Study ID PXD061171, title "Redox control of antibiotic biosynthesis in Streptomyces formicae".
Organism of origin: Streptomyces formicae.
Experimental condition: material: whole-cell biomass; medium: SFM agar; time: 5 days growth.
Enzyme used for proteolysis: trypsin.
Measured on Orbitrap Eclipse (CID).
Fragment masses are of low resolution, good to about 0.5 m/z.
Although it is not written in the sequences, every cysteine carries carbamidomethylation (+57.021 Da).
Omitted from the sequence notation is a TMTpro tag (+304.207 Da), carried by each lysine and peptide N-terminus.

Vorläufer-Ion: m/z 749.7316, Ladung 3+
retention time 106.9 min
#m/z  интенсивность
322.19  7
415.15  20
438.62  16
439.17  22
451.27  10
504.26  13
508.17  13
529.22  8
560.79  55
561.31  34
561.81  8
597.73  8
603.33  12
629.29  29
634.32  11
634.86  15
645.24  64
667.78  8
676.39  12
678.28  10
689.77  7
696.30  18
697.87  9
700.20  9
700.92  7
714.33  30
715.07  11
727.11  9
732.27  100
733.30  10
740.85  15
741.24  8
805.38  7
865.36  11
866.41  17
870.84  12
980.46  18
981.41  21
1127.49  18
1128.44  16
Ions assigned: 322.19 (y2 +FR) | 451.27 (y3 +E) | 508.17 (y4 +G) | 865.36 (y7 +PFL) | 980.46 (y8 +D) | 1127.49 (y9 +F) | 560.79 (b8++) | 634.32 (b9++ +F) | 740.85 (b11++ +DP) | 870.84 (b13++ +FL) | 603.33 (y5-H2O or b3-NH3) | 1128.44 (y9 isotope)
Candidate sequences: {"LTTGQAMLFDPFLGEFR": "highly likely, 90%"}
PTMs: only the fixed ones
Calculated mass: 2246.1730 Da
Share of listed intensity explained: 27%
Bond coverage: 7 of 16
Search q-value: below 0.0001
Protein match: Uncharacterized protein (KY5_4650c, A0A291QDM6)
Protein's organism: Streptomyces formicae
Measured neutral mass: 2246.173 Da
Order taken from the database: L1-L8, F12-L13, F16-R17